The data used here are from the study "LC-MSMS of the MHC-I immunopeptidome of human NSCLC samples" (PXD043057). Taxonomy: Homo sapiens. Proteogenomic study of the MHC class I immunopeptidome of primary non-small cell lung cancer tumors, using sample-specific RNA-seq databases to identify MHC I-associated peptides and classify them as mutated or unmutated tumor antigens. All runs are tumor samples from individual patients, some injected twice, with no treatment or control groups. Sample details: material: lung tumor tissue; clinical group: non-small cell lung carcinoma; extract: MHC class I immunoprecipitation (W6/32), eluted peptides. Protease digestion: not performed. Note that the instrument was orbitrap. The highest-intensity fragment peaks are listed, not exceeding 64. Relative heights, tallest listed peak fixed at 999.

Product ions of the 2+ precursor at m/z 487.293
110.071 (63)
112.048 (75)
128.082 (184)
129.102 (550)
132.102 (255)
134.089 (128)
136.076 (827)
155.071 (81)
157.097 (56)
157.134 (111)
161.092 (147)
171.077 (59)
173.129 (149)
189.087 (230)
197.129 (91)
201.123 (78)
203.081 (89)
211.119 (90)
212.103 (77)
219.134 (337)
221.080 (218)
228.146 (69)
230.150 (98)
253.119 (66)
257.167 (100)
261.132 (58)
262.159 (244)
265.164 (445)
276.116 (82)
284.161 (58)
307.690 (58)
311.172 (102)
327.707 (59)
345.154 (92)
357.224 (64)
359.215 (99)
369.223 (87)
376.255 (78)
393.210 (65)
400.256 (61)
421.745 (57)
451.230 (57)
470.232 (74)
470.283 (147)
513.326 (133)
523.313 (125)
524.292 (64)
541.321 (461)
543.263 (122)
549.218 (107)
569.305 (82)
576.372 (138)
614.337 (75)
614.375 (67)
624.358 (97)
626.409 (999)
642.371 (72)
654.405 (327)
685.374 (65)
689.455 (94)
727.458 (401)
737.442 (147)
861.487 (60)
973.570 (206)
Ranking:
1. ARNKAITSL, probability 99%
PTMs: none | Chemical formula: C41H76N14O13 | Theoretical neutral mass: 972.5716 Da | Explained intensity: 37% | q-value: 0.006 | Organism: Homo sapiens | Precursor neutral mass: 972.571 Da
Fragment annotation:
y1: 132.10
y2: 219.13
b2: 228.15
b4: 470.28
b5: 541.32
b6: 654.41
b6^2+: 327.71
b8^2+: 421.75
y2-18: 201.12
b2-17: 211.12
b5-18: 523.31
b5-17: 524.29
b5-18^2+: 262.16
b7-18: 737.44
b7-18^2+: 369.22
a5: 513.33
a6: 626.41